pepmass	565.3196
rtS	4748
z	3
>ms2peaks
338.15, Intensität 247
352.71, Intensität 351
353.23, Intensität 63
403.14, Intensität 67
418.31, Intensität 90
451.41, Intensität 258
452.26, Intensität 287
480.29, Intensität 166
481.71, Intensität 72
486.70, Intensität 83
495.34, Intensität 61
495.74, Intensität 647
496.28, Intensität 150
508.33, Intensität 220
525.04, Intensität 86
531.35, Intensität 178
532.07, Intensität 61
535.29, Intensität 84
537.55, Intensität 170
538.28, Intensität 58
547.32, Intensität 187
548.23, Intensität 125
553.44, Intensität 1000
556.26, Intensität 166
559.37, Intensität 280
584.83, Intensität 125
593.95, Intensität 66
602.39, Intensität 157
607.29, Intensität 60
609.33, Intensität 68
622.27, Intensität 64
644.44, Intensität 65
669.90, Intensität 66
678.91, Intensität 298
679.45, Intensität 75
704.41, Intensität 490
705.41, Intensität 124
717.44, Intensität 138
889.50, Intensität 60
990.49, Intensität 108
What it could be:
1. (tmtpro)-LLADGDTPVGLYR - 99%
Modifications: a TMTpro tag on the N-terminus
Intensity explained: 61%
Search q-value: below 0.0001
Protein's organism: Streptomyces formicae
Neutral mass: 1692.937 Da
Residues whose order the peaks leave open: G5-D6, Y12-R13
Interpreted peaks: {"338.15": "y2", "451.41": "y3", "508.33": "y4", "607.29": "y5", "704.41": "y6", "352.71": "y6^2+", "403.14": "y7^2+", "418.31": "b1", "531.35": "b2", "602.39": "b3", "717.44": "b4", "889.50": "b6", "990.49": "b7", "495.74": "b7^2+", "593.95": "b9^2+", "622.27": "b10^2+", "678.91": "b11^2+", "480.29": "y9-H2O^2+", "535.29": "b8-H2O^2+", "584.83": "b9-H2O^2+", "669.90": "b11-H2O^2+", "559.37": "prec-H2O^3+", "705.41": "y6 M+1"}

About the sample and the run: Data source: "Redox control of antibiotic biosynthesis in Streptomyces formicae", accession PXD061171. This sample is of Streptomyces formicae origin. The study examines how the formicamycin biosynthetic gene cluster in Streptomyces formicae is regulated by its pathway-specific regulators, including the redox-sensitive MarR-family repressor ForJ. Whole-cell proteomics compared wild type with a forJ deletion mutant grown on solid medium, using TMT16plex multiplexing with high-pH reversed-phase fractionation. Conditions of this sample: material: whole-cell biomass; medium: SFM agar; time: 5 days growth. The digesting enzyme was trypsin. The measurements used Orbitrap Eclipse as the mass spectrometer and CID for fragmentation. The fragment scans are low resolution (about ±0.5 m/z).